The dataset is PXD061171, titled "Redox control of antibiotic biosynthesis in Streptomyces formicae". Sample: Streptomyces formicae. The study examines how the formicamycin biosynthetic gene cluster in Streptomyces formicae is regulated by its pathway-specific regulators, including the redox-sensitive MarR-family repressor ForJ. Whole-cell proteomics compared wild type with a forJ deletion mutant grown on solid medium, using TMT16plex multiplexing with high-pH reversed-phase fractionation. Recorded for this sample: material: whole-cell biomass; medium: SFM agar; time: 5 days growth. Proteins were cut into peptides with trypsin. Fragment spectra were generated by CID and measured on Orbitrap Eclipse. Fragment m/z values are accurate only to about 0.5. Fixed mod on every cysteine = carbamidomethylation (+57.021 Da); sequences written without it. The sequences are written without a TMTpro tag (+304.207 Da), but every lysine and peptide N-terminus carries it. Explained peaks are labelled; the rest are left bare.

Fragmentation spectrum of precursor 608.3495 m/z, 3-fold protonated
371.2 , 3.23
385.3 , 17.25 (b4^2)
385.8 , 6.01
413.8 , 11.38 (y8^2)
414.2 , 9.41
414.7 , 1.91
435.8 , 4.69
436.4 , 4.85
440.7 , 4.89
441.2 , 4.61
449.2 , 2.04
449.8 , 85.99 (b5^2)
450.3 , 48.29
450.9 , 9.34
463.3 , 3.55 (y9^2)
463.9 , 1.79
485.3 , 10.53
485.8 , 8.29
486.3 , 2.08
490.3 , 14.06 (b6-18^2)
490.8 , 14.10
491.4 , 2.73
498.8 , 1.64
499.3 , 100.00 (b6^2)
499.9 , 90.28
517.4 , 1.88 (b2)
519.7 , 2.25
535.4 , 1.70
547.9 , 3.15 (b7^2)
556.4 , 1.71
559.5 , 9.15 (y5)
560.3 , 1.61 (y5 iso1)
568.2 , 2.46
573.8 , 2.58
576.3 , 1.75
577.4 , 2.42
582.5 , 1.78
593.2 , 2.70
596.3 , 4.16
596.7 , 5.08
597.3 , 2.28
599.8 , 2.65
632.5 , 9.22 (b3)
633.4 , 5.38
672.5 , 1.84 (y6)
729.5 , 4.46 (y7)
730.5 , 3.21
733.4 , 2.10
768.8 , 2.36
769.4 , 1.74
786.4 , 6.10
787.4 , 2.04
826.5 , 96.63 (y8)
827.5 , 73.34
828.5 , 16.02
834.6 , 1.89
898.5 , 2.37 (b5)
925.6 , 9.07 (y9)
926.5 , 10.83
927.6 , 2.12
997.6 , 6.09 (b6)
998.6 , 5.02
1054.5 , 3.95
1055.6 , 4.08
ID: VIDHEVPGIAEAIR
Probability: 0.99
Modifications: only the fixed ones
Chemical formula: C75[13C]7H136N20[15N]2O24
Theoretical neutral mass: 1822.0273 Da
Matched intensity: 48%
Backbone bonds with an ion: 8 of 13
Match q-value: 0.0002
Source protein: Molybdenum cofactor biosynthesis protein MoaB (KY5_3380c, A0A291QA10)
Location: 87-100
Measured neutral mass: 1822.027 Da